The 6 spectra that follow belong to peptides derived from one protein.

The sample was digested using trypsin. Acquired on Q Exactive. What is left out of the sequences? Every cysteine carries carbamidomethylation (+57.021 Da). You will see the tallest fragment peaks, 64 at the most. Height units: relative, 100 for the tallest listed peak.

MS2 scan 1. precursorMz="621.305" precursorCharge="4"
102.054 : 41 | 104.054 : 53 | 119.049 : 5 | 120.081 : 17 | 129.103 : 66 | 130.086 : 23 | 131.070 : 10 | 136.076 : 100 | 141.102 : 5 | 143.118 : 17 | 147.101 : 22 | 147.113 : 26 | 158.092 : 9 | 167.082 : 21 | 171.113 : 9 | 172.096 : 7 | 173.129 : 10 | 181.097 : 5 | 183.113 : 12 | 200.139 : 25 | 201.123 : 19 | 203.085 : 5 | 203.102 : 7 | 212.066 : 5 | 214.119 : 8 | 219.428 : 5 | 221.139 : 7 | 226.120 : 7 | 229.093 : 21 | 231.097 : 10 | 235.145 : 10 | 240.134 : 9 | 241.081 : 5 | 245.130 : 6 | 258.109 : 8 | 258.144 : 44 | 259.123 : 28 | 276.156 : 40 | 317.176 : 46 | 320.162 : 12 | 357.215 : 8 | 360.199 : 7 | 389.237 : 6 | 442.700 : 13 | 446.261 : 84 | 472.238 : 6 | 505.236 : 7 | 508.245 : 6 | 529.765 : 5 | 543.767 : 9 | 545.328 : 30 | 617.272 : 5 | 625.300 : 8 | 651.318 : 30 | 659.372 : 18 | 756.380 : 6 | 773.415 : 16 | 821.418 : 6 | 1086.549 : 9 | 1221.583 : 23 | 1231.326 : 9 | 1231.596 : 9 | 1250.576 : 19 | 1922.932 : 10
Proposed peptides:
#1 KDIDKDWNAYVTEMNNVGIEK (99%)
Assigned peaks:
102.054,immonium E
104.054,immonium M
129.103,y1-H2O
130.086,y1-NH3
136.076,immonium Y
143.118,GI-CO internal
147.113,y1
171.113,GI internal
173.129,VT-CO internal
183.113,VT-H2O internal
201.123,VT internal
203.102,TE-CO internal
214.119,NV internal
226.120,b2-H2O
229.093,NN internal
231.097,TE internal
258.144,y2-H2O
276.156,y2
357.215,b3
389.237,y3
446.261,y4
472.238,b4
508.245,b8 2+
543.767,b9 2+
545.328,y5
625.300,b10 2+
659.372,y6
756.380,y7-NH3
773.415,y7

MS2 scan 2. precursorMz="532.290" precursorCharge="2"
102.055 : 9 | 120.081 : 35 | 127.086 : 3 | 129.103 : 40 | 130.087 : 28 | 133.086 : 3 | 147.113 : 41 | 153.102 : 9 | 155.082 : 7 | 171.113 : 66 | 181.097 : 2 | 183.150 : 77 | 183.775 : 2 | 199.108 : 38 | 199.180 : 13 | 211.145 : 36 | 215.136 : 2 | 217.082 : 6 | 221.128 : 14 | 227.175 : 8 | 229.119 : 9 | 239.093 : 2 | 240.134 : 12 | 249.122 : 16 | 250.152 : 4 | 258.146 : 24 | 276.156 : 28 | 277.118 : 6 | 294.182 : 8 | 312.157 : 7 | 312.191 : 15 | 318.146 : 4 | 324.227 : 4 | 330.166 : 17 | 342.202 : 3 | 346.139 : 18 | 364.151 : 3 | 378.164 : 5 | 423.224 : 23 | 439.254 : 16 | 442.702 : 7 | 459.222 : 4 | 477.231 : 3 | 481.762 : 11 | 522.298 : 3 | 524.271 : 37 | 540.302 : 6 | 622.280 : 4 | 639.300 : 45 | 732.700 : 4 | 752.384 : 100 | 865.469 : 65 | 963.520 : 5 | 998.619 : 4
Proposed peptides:
#1 TPLLDTFEK (99%)
Assigned peaks:
102.055,immonium E
120.081,immonium F
129.103,y1-H2O
130.087,y1-NH3
147.113,y1
171.113,a2
181.097,b2-H2O
183.150,PL-CO internal
199.108,b2
199.180,LL-CO internal
211.145,PL internal
217.082,DT internal
221.128,TF-CO internal
227.175,LL internal
229.119,LD internal
249.122,TF internal
258.146,y2-H2O
276.156,y2
277.118,FE internal
294.182,b3-H2O
312.157,LDT-H2O internal
312.191,b3
324.227,PLL internal
330.166,LDT internal
342.202,LLD internal
346.139,DTF-H2O internal
364.151,DTF internal
378.164,TFE internal
423.224,y3
439.254,PLLD internal
481.762,y8 2+
522.298,b5-H2O
524.271,y4
540.302,b5
639.300,y5
752.384,y6
865.469,y7

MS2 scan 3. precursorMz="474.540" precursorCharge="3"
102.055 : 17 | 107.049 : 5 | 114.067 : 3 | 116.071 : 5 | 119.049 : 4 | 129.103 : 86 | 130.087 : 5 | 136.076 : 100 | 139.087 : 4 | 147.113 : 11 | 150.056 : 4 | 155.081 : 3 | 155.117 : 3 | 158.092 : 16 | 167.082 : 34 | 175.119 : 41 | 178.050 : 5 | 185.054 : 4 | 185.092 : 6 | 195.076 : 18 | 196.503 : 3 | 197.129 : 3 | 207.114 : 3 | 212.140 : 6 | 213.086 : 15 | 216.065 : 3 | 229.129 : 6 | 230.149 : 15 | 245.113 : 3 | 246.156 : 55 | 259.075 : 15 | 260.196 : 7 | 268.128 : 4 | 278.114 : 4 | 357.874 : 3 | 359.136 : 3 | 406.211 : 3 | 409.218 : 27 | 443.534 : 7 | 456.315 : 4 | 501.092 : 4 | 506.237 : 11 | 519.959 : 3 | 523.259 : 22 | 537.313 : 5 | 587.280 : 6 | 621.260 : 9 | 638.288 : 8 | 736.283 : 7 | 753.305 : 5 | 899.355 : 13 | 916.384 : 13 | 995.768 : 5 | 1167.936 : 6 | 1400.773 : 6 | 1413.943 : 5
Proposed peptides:
#1 EM[Oxidation]TKYDDNYAR (99%)
Assigned peaks:
102.055,a1
136.076,immonium Y
158.092,y1-NH3
175.119,y1
212.140,TK-H2O internal
213.086,b2-CH4SO
229.129,y2-NH3
230.149,TK internal
246.156,y2
259.075,b2-H2O
278.114,NY internal
409.218,y3
506.237,b4
523.259,y4
621.260,y5-NH3
638.288,y5
736.283,y6-NH3
753.305,y6
899.355,b7
916.384,y7

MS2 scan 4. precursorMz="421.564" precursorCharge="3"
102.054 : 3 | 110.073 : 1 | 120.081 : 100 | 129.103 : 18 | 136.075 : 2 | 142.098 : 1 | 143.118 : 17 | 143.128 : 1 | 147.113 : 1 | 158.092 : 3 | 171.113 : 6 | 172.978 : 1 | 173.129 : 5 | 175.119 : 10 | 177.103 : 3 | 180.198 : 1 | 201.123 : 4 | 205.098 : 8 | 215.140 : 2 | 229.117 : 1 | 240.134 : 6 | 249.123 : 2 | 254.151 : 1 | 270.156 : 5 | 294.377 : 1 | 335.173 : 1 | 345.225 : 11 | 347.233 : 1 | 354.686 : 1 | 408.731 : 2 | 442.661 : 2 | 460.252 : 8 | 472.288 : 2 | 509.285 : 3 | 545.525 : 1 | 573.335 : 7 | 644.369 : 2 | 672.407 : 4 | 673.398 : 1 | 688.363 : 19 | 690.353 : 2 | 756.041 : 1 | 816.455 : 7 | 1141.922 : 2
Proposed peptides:
#1 FGLEKDIDAVR (99%)
Assigned peaks:
102.054,immonium E
120.081,immonium F
143.118,GL-CO internal
158.092,y1-NH3
171.113,GL internal
175.119,y1
177.103,a2
201.123,DI-CO internal
205.098,b2
229.117,DI internal
345.225,y3
408.731,y7 2+
460.252,y4
573.335,y5
688.363,y6
690.353,b6
816.455,y7

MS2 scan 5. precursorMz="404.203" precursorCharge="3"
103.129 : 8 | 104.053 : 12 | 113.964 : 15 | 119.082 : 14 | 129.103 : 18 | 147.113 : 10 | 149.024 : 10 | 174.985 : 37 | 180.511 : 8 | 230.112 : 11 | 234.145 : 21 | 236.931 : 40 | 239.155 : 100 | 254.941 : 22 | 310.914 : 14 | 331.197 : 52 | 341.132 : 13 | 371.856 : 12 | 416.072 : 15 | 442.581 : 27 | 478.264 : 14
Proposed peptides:
#1 TQWGIM[Oxidation]FPSK (99%)
Assigned peaks:
104.053,immonium M
129.103,y1-H2O
147.113,y1
230.112,b2
234.145,y2
331.197,y3
478.264,y4

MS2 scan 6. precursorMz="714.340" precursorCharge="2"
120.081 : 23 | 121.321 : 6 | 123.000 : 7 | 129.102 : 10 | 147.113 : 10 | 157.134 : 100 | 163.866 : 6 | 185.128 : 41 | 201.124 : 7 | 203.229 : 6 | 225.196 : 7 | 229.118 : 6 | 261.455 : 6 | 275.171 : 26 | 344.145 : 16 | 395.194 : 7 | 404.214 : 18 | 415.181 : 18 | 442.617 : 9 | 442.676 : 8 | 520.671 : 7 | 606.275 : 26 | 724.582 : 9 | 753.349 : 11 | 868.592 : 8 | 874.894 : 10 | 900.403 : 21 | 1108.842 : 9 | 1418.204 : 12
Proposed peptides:
#1 AIDDIFFSDEGAK (99%)
Assigned peaks:
120.081,immonium F
129.102,y1-H2O
147.113,y1
157.134,a2
185.128,b2
201.124,y2-NH3
229.118,ID internal
275.171,y3
344.145,IDD internal
404.214,y4
415.181,b4
606.275,y6
753.349,y7
900.403,y8

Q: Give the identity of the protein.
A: Extracellular solute-binding protein (HMPREF9195_01649, A0AA87TEN7, Treponema medium).

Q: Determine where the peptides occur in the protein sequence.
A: FGLEKDIDAVR (136-146), TQWGIMFPSK (338-347), AIDDIFFSDEGAK (360-372), EMTKYDDNYAR (427-437), TPLLDTFEK (471-479), KDIDKDWNAYVTEMNNVGIEK (489-509).

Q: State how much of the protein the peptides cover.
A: The sequence coverage is 75 of 520 residues, equal to 14%.